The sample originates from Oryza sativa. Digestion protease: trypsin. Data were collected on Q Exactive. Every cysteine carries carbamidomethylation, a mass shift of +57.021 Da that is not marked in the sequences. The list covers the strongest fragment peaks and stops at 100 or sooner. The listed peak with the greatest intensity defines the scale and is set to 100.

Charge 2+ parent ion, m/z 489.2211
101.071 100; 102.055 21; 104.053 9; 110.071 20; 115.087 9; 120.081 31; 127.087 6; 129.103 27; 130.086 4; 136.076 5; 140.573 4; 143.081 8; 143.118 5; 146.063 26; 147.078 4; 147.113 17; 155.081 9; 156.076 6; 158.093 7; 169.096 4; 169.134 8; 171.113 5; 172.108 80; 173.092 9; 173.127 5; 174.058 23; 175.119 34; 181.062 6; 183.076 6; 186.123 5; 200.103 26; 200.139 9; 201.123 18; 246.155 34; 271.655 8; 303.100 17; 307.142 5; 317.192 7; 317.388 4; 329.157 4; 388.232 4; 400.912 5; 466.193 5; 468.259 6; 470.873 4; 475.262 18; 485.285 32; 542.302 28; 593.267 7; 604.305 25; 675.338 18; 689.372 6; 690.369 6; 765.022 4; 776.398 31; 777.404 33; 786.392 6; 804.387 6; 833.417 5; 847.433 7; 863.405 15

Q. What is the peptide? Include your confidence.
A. (ac)-MEAESAAAR
ID confidence: secure, 99%

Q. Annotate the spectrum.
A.
102.055  imm E
104.053  imm M
146.063  a(1)
158.093  y(1)-NH3
174.058  b(1)
175.119  y(1)
246.155  y(2)
303.100  b(2)
317.192  y(3)
388.232  y(4)
475.262  y(5)
604.305  y(6)
675.338  y(7)
804.387  y(8)

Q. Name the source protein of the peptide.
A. Os03g0824000 protein (OSJNBb0081B07.7, Q0DM77), residues 1 to 9.